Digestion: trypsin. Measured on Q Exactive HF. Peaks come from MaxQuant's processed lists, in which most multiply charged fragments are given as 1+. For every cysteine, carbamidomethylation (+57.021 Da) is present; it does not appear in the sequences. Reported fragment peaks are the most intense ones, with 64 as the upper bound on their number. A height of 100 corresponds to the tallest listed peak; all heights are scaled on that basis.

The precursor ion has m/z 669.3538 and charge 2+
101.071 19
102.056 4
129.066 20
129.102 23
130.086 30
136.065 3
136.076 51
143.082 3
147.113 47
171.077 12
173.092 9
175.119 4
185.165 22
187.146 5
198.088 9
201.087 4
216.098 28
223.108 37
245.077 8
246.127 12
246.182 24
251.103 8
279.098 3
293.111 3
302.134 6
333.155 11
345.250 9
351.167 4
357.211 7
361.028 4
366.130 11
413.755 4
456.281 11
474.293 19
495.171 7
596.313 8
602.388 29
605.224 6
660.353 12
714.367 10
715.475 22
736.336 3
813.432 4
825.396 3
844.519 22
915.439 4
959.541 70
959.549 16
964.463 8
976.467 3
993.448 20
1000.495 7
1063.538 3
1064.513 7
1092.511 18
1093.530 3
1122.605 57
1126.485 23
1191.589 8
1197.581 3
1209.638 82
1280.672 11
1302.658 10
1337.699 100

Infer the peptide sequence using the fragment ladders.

A precursor at m/z 669.3538 with charge 2+ means a neutral mass of 1336.693 Da.

Reading from the C-terminal end, the y series starts at water plus a proton (19.018):
y1 147.113: +128.095 = K
y2 246.182: +99.069 = V
y3 345.250: +99.068 = V
y4 474.293: +129.043 = E
y5 602.388: +128.095 = K
y6 715.475: +113.087 = L/I
y7 844.519: +129.044 = E
y8 959.541: +115.022 = D
y9 1122.605: +163.064 = Y
y10 1209.638: +87.033 = S
y11 1280.672: +71.034 = A
Final y -> MH+: 57.03 = G

b ladder, read from the N-terminal end, beginning with a proton (1.007):
b 129.066: +128.059 = perhaps Q, or A + G (order unknown)
b 216.098: +87.032 = S
b 993.448: +777.350 = a gap, not read here
b 1191.589: +198.141 = maybe V + V
From the final b ion to the whole peptide (MH+ minus water): 128.10 = K

GASYDEIKEVVK matches; calculated mass 1336.687 Da. These steps cannot tell L from I.

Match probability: 0.99
Marked peaks: 147.11 y1; 246.18 y2; 345.25 y3; 474.29 y4; 602.39 y5; 715.48 y6; 844.52 y7; 959.54 y8; 1122.61 y9; 1209.64 y10; 1280.67 y11; 129.07 b2; 216.10 b3; 993.45 b9; 1191.59 b11; 129.10 y1-18; 130.09 y1-17; 456.28 y4-18; 413.76 y7-18^2; 596.31 y10-18^2; 198.09 b3-18; 605.22 b6-18; 101.07 a2; 660.35 precursor-18^2; 1337.70 precursor; 223.11 SY-28 internal; 245.08 DE internal; 251.10 SY internal; 279.10 YD internal; 357.21 KEV internal; 366.13 SYD internal; 495.17 SYDE internal; 102.06 immonium E; 136.08 immonium Y